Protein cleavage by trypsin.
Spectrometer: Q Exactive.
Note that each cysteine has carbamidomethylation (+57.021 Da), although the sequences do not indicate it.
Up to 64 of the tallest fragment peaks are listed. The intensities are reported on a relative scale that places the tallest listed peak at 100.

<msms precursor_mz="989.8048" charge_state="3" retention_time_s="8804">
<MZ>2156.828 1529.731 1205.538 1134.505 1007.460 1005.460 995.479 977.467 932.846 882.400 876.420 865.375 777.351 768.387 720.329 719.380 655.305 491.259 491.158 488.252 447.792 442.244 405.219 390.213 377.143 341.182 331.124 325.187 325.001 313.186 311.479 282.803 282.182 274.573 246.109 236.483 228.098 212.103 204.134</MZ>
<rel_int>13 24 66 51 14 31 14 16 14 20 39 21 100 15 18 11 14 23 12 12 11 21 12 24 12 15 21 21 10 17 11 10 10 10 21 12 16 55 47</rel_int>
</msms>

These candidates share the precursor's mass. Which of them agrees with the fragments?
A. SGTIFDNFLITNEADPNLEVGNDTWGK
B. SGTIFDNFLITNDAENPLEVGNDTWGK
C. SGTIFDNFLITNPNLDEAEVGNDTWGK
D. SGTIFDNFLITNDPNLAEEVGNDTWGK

Option: D; peptide: SGTIFDNFLITNDPNLAEEVGNDTWGK.

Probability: 99%
Ion assignments: y7 at 777.351, y11 at 1205.538, PN internal at 212.103, y10 at 1134.505, y2 at 204.134, y8 at 876.420, y9 at 1005.460, y14 at 1529.731, y3 at 390.213, y4 at 491.259, TND internal at 331.124, PNL internal at 325.187, b8-NH3 at 865.375, b3 at 246.109, b8 at 882.400, y6 at 720.329, b3-H2O at 228.098, b9-H2O at 977.467, b4-H2O at 341.182, b9 at 995.479, b5-H2O at 488.252, FDN internal at 377.143